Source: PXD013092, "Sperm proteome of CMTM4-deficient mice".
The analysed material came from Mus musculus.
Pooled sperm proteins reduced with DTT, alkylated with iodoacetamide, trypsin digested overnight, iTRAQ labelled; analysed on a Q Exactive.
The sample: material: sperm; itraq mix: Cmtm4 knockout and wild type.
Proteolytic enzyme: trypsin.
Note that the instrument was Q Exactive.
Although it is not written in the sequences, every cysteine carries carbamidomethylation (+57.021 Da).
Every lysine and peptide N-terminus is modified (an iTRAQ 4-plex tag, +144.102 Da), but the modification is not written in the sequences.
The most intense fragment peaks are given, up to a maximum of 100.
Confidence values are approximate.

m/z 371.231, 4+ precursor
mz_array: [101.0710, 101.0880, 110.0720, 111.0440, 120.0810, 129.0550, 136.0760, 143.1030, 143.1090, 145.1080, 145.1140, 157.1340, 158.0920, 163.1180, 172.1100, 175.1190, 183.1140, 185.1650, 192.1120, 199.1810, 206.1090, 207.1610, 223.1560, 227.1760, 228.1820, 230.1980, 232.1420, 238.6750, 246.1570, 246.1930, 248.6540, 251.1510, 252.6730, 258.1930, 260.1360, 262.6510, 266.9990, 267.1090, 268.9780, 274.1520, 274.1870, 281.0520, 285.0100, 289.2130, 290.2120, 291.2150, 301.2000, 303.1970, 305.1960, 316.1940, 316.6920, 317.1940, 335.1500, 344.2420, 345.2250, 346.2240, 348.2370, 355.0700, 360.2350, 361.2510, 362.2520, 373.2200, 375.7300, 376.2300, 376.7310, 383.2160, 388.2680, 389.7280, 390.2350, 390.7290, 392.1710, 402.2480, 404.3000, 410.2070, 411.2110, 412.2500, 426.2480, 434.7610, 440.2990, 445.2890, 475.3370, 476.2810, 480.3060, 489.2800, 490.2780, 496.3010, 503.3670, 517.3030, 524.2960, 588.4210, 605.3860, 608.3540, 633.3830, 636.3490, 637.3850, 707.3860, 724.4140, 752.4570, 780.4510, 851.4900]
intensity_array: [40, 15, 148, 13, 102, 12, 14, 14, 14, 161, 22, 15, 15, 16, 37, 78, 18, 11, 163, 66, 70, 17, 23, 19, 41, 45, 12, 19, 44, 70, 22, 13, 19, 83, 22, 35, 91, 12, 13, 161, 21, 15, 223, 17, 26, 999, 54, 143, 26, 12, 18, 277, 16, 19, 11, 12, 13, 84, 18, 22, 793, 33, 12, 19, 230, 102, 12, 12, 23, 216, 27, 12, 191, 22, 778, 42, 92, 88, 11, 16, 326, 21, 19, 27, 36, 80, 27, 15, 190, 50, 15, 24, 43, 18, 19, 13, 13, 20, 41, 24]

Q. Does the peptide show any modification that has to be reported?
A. No, nothing to report.

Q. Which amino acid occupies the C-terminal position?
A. Lysine (K).

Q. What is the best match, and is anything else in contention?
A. SKEFAQVIK [very high, 99%]

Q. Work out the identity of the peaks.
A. 101.0710 imm. Q, 120.0810 imm. F, 145.1080 intact tag, 232.1420 b1, 252.6730 b2++, 274.1870 y1-NH3, 291.2150 y1, 317.1940 b3++, 390.7290 b4++, 404.3000 y2, 426.2480 b5++, 490.2780 b6++, 503.3670 y3, 605.3860 a3, 633.3830 b3, 752.4570 a4, 780.4510 b4, 851.4900 b5

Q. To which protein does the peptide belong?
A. Fumarate hydratase, mitochondrial (Fh, P97807), residues 219 to 227.

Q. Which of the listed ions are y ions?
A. y1, y2 and y3.